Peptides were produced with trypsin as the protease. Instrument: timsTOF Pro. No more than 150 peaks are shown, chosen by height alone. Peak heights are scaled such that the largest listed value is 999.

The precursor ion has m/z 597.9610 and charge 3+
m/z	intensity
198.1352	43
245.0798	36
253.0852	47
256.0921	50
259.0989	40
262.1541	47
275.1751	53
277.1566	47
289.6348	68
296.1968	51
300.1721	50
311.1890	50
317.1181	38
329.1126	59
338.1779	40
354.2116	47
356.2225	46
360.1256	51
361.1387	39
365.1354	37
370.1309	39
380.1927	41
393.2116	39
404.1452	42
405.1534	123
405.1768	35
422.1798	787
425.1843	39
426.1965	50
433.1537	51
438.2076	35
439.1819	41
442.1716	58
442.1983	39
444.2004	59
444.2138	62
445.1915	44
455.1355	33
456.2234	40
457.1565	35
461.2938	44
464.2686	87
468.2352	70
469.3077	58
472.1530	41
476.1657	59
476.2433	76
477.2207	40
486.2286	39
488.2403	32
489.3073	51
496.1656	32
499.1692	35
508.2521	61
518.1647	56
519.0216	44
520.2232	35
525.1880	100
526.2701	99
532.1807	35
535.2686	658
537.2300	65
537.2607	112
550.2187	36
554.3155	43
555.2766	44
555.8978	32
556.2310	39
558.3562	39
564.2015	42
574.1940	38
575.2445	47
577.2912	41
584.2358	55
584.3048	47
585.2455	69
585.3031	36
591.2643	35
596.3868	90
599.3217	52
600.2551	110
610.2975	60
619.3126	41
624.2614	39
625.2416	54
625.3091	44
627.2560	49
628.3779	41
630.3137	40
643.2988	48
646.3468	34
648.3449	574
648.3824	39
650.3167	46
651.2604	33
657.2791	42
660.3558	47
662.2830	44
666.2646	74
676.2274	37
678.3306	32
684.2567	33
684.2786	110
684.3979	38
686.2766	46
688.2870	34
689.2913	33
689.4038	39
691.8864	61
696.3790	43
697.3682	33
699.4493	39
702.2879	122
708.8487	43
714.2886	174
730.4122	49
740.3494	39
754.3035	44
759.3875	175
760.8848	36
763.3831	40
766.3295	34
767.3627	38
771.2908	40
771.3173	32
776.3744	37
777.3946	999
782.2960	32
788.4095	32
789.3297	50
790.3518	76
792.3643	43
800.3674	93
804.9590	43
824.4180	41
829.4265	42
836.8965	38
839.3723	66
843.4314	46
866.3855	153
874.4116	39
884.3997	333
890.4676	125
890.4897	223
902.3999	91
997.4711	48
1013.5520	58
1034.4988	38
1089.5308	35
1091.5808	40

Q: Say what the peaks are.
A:
y2: 262.1541
y6-18^2: 380.1927
y3-17: 405.1534
y3: 422.1798
b5-18: 426.1965
b5: 444.2138
y4: 535.2686
y5: 648.3449
b7-18: 684.2786
b7: 702.2879
y6-18: 759.3875
b8-18: 771.3173
y6: 777.3946
b8: 789.3297
a9: 874.4116
b9-18: 884.3997
y7: 890.4676
b9: 902.3999
b10-18: 997.4711

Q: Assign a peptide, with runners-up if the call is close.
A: GLGTDEESLIEILC[Carbamidomethyl]SR
Confidence: very high

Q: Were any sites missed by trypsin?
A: None were missed.

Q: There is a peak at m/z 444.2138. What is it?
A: Identity of m/z 444.2138: b5 - the first 5 residues (GLGTD), charge 1+.

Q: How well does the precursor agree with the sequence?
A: Error in ppm: -6.1 (calculated m/z 597.9646).

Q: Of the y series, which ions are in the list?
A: y2, y3, y4, y5, y6 and y7.